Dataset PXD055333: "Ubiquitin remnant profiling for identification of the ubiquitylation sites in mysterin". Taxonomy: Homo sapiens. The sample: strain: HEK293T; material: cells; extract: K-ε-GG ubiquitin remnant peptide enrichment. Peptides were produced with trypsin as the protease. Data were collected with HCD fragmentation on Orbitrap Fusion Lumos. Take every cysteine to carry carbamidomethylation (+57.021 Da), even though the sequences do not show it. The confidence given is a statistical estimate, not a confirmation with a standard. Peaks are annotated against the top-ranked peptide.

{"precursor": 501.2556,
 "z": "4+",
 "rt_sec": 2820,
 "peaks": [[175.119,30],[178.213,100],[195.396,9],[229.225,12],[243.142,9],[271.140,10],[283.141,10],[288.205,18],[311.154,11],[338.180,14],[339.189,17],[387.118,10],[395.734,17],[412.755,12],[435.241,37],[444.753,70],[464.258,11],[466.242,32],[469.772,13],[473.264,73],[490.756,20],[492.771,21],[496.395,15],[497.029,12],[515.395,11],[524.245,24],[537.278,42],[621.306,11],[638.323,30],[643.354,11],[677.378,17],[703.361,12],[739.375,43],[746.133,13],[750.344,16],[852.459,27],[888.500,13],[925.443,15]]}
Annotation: 175.119 = y1, 338.180 = y2, 466.242 = y3, 537.278 = y4, 638.323 = y5, 739.375 = y6, 852.459 = y7, 524.245 = b5, 621.306 = b6, 311.154 = b6^2, 750.344 = b7
Match: ATVHDPETGK(gg)LTTAQYR
Estimated probability: 99%
Mass error: +0.9 ppm
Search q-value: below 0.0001
Residues the ladder does not order: A1-D5, T8-K10